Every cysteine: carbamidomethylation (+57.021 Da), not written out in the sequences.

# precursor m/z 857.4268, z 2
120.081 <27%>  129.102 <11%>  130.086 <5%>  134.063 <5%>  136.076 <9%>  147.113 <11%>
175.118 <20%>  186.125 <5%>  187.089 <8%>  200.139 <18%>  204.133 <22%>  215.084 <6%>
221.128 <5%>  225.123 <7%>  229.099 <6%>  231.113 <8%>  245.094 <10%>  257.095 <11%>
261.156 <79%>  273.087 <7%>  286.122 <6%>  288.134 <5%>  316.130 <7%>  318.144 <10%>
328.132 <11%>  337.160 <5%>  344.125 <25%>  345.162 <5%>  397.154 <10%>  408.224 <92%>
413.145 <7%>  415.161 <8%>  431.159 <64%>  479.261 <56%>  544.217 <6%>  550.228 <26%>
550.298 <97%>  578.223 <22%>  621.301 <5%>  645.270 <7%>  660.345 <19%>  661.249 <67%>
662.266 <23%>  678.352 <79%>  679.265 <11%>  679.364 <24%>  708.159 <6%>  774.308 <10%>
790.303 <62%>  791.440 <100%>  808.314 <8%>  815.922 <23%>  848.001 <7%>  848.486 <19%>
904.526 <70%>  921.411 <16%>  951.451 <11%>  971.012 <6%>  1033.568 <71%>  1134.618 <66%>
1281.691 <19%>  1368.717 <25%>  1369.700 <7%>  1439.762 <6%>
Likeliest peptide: CLASFTELLQAAFGGK via the M+1 peak (very likely, 90%)
Chemical formula: C77H121N19O23S
Explained intensity: 56%
Cleavages seen: 14 of 15
From protein: Glycine N-methyltransferase (GNMT, Q14749)
Organism: Homo sapiens
Observed mass: 1712.839 Da (M+1 peak)
Residues the ladder does not order: C1-L2
Fragment ions: 147.113: y1, 204.133: y2, 261.156: y3, 408.224: y4, 479.261: y5, 550.298: y6, 678.352: y7, 791.440: y8, 904.526: y9, 1033.568: y10, 1134.618: y11, 1281.691: y12, 1368.717: y13, 1439.762: y14, 345.162: b3, 129.102: y1-18, 130.086: y1-17, 186.125: y2-18, 120.081: immonium F

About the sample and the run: Organism of origin: Homo sapiens. Fragmentation by HCD.